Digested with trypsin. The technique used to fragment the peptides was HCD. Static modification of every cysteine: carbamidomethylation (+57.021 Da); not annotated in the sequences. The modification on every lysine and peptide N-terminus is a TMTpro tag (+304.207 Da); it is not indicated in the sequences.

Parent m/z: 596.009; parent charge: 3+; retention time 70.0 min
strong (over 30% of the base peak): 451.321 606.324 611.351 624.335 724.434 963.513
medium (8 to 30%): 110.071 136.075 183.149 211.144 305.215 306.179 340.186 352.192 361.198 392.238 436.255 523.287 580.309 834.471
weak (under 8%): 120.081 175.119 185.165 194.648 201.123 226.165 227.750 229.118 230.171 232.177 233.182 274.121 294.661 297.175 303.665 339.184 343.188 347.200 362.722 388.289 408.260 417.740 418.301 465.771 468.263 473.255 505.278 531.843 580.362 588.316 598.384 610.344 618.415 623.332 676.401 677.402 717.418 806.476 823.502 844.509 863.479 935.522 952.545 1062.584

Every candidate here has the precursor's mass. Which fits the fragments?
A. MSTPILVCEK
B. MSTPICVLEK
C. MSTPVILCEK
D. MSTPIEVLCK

It is D, MSTPIEVLCK. Matched b and y ions: 8 for A, 8 for B, 6 for C and 14 for D.

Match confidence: very strong
Annotated peaks: internal PI-CO at 183.149, internal EV-CO at 201.123, internal PI at 211.144, y1++ at 226.165, internal EV at 229.118, internal LC at 274.121, tag ion at 305.215, y2++ at 306.179, internal PIE at 340.186, y3++ at 362.722, a1+ at 408.260, b1+ at 436.255, y1+ at 451.321, y5-NH3++ at 468.263, b2-H2O+ at 505.278, b2+ at 523.287, b3-H2O+ at 606.324, y2+ at 611.351, b3+ at 624.335, y3+ at 724.434, y4-NH3+ at 806.476, y4+ at 823.502, b5+ at 834.471, y5-NH3+ at 935.522, y5+ at 952.545, b6+ at 963.513, b7+ at 1062.584